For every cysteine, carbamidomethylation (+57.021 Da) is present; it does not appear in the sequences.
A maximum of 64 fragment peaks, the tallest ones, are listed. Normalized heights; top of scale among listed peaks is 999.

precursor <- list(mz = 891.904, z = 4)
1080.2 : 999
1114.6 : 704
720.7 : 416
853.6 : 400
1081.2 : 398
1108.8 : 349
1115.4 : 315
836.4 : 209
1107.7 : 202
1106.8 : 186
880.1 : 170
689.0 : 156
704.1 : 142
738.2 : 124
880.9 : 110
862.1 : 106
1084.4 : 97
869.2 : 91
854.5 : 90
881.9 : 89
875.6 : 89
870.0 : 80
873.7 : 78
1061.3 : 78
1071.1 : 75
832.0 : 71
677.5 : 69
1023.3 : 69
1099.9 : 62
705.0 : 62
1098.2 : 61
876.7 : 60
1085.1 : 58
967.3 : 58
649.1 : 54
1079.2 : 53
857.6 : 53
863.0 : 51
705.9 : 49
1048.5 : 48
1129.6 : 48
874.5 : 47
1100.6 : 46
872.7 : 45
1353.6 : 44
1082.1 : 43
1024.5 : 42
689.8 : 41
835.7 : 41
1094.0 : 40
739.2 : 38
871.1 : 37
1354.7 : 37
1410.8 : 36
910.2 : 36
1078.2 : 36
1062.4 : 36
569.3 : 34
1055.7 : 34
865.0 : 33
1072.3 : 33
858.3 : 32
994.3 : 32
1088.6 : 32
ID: SHCIAEVEKDAIPENLPPLTADFAEDKDVCK, carrying an iron(III) ion in place of three protons (+52.911 Da) at an undetermined site
Probability: 40%
Also possible: anything else - 60%
Neutral mass: 3563.587 Da
Peak labels: 569.3 [b5], 704.1 [b12^2], 720.7 [y19^3], 853.6 [y15^2], 910.2 [y16^2], 1080.2 [y19^2], 1084.4 [b19^2], 1114.6 [y29^3]

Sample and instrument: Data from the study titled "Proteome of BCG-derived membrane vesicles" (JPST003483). The specimen is from Mycobacterium tuberculosis variant bovis BCG. Recorded for this sample: strain: BCG; material: membrane vesicles; extract: SDS-PAGE in-gel tryptic digest. Digest: trypsin. Data acquired on LTQ Orbitrap Velos Pro. Low-resolution MS/MS; allow 0.5 m/z on fragment masses.